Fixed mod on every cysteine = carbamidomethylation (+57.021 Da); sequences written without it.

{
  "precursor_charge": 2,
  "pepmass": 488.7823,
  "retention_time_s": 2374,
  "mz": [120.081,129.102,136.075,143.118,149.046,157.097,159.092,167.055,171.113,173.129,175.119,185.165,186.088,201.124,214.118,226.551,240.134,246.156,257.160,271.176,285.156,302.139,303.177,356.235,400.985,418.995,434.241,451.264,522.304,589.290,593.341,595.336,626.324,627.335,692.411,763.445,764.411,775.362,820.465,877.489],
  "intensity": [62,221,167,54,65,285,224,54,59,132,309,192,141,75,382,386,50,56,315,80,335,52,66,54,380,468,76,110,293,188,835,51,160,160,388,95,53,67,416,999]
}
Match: VGGAVAAYIR, probability 99%
Modified residues: none
Formula: C44H73N13O12
Theoretical neutral mass: 975.5502 Da
Bonds covered: 8 of 9
Protein match: Probable quinone oxidoreductase (FOMPIDRAFT_120340, S8DXX7)
Position in protein: 96-105
Residues the ladder does not order: Y8-I9
Explained peaks: 129.102: a2 | 136.075: imm. Y | 143.118: AV-CO internal | 157.097: b2 | 171.113: AV internal | 175.119: y1 | 186.088: GGA internal | 214.118: b3 | 257.160: a4 | 271.176: y2-NH3 | 285.156: b4 | 434.241: y3-NH3 | 451.264: y3 | 522.304: y4 | 593.341: y5 | 692.411: y6 | 763.445: y7 | 820.465: y8 | 877.489: y9

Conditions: Source organism: Fomitopsis pinicola. Digestion of the proteins employed trypsin. Mass spectrometer: Orbitrap Exploris 480.